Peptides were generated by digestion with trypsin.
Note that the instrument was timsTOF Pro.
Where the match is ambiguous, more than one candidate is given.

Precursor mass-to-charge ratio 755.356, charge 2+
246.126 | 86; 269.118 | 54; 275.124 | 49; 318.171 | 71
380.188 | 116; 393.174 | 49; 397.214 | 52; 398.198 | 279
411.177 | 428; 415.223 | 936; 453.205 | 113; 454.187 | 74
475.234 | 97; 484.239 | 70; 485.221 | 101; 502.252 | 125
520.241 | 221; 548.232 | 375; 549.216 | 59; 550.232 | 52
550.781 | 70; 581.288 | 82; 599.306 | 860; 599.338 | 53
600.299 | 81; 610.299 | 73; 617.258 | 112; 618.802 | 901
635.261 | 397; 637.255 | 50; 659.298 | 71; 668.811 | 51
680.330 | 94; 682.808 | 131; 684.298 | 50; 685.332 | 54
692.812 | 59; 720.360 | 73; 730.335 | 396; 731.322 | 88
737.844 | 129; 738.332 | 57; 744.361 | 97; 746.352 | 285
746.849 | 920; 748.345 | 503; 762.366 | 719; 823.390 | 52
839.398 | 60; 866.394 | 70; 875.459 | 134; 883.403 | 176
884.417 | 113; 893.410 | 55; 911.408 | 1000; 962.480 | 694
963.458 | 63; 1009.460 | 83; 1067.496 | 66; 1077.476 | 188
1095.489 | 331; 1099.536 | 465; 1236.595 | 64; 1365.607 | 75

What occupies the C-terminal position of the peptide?
Lysine, symbol K.

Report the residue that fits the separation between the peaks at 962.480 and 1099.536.
Taking the difference yields 137.056, in agreement with histidine (H), residue mass 137.059.

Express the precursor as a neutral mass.
Taking the proton mass 1.00728 off the m/z and then multiplying by 2 gives 1508.697 Da.

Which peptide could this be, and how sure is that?
C[Carbamidomethyl]LHHSIYPSPGNK - almost certain

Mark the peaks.
246.126 -> a2; 269.118 -> internal PGN; 318.171 -> y3; 397.214 -> y4-H2O; 398.198 -> y4-NH3; 411.177 -> b3; 415.223 -> y4; 453.205 -> internal PSPGN; 475.234 -> internal LHHS; 484.239 -> y5-H2O; 502.252 -> y5; 520.241 -> a4; 548.232 -> b4; 599.306 -> y6; 617.258 -> b5-H2O; 618.802 -> y11++; 635.261 -> b5; 730.335 -> b6-H2O; 744.361 -> y7-H2O; 746.352 -> parent-H2O++; 746.849 -> parent-NH3++; 748.345 -> b6; 762.366 -> y7; 911.408 -> b7; 962.480 -> y9; 1067.496 -> a9; 1077.476 -> b9-H2O; 1095.489 -> b9; 1099.536 -> y10; 1236.595 -> y11

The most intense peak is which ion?
m/z 911.408 = b7; the first 7 residues (CLHHSIY), charge 1+.

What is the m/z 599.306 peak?
m/z 599.306 is identified as y6, representing the last 6 residues (PSPGNK), charge 1+.

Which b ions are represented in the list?
b3, b4, b5, b6, b7 and b9.

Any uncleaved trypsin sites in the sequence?
No missed sites.